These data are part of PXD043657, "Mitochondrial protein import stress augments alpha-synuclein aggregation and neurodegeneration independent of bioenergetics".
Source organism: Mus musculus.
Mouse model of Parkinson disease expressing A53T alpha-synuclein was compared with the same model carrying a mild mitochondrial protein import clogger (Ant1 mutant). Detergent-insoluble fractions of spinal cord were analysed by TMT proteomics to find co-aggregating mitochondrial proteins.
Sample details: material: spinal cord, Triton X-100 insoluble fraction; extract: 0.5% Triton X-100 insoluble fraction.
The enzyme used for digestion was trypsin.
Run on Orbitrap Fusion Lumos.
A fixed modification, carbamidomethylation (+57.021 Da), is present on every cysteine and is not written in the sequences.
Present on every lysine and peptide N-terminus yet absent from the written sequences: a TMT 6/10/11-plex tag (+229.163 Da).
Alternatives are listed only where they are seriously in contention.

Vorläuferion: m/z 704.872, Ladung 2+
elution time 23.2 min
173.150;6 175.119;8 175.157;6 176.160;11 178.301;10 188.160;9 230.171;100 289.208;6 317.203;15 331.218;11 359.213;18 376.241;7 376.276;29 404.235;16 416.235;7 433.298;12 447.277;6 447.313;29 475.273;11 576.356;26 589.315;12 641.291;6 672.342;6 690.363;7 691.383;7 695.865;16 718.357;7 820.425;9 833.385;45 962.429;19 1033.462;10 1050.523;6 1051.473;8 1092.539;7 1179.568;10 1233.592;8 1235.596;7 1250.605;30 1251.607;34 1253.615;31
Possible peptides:
1. SSANEDEAK: very high, 99%
Mods: only the fixed ones
Formula: C52[13C]8H99N13[15N]2O23
Calculated monoisotopic mass: 1407.7247 Da
Bonds covered: 8 of 8
Source protein: Synapsin-2 (Syn2, Q64332)
Precursor neutral mass: 1407.729 Da
Stretches of unproven order: none
Peak annotations: [(230.171, "cleaved tag"), (289.208, "a1"), (317.203, "b1"), (376.241, "a2"), (376.276, "y1"), (404.235, "b2"), (447.277, "a3"), (447.313, "y2"), (475.273, "b3"), (576.356, "y3"), (589.315, "b4"), (690.363, "a5"), (691.383, "y4"), (695.865, "precursor-18(2+)"), (718.357, "b5"), (820.425, "y5"), (833.385, "b6"), (962.429, "b7"), (1033.462, "b8"), (1092.539, "y8")]